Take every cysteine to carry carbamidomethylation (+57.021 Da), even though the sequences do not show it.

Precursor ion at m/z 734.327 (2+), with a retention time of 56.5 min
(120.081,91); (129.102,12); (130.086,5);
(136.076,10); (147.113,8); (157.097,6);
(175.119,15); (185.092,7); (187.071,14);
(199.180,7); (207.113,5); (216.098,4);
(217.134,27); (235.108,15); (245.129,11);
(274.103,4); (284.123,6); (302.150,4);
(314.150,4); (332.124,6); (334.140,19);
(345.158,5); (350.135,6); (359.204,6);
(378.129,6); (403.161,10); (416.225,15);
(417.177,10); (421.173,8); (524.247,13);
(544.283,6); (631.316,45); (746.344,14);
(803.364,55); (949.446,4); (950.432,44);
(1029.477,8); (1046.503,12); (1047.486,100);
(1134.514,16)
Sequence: ADFSPFGN(deam)SQGPSR, 99%
Formula: C63H90N18O23
Monoisotopic mass: 1466.6426 Da
Measured neutral mass: 1466.639 Da
Stretches of unproven order: A1-D2, P12-S13
Assignments: 120.08 imm(F); 157.10 int SP-CO; 175.12 y1; 185.09 int SP; 187.07 b2; 207.11 int FS-CO; 216.10 int SQ; 217.13 int PF-CO; 235.11 int FS; 245.13 int PF; 302.15 int PFG; 332.12 int DFS-H2O; 334.14 b3; 350.14 int DFS; 359.20 y3; 403.16 b4-H2O; 416.23 y4; 417.18 int PFGN(deam); 421.17 b4; 524.25 y10 2+; 544.28 y5; 631.32 y6; 746.34 y7; 803.36 y8; 950.43 y9; 1029.48 y10-H2O; 1047.49 y10; 1134.51 y11

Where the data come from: Source species: Homo sapiens. Digestion was done with trypsin. Tandem mass spectra were obtained by HCD.